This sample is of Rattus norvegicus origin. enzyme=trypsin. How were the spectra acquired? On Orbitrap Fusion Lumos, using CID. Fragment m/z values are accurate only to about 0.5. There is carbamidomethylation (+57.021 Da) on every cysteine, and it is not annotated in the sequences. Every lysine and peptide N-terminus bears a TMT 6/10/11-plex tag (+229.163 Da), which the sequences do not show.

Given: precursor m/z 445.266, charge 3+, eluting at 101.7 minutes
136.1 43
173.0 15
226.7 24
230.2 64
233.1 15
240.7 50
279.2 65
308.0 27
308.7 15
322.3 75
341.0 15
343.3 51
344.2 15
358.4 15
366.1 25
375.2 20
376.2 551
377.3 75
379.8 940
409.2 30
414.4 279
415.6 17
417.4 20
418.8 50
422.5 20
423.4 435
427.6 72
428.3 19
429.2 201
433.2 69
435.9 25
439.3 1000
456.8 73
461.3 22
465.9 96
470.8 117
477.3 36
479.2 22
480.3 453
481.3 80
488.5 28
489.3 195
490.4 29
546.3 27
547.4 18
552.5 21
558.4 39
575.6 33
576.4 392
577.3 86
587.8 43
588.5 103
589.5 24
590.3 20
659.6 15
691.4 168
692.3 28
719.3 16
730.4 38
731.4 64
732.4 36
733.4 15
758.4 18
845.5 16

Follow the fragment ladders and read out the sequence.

The neutral mass calculated from the precursor m/z 445.266 and charge 3+ is 1332.776 Da.

y series, read from the C-terminus, starting from water plus a proton (19.018):
y1 376.2: +357.2 = K(+229.16)
y2 489.3: +113.1 = L/I
y3 576.4: +87.1 = S
y4 691.4: +115.0 = D
Mass difference, last y ion to MH+: 642.4 = an unassigned stretch

b ladder, starting at 1.007 for a proton, read from the N-terminus:
b1 343.3: +342.3 = L/I with the terminal +229.16
b2 480.3: +137.0 = H
b4 758.4: +278.1 = possibly D + Y, or F + M, or M + M(+15.99)
b5 845.5: +87.1 = S
Subtract the last b ion from the whole peptide (MH+, less water): 470.3 = possibly K(+229.16) + L/I

b 480.3 plus y 691.4 differs from the neutral mass plus two protons by 163.1 = Y

IHYDSIK is the matched peptide, and its calculated mass is 1332.781 Da. The ladders do not distinguish L from I.

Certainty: 99%
Fragment matches:
136.1,Imm-Y
240.7,b2++
343.3,b1+
376.2,y1+
377.3,y1+ iso1
379.8,b4++
414.4,b5-H2O++
423.4,b5++
439.3,precursor-H2O+++
470.8,b6-H2O++
480.3,b2+
481.3,b2+ iso1
489.3,y2+
490.4,y2+ iso1
558.4,y3-H2O+
576.4,y3+
577.3,y3+ iso1
691.4,y4+
692.3,y4+ iso1
758.4,b4+
845.5,b5+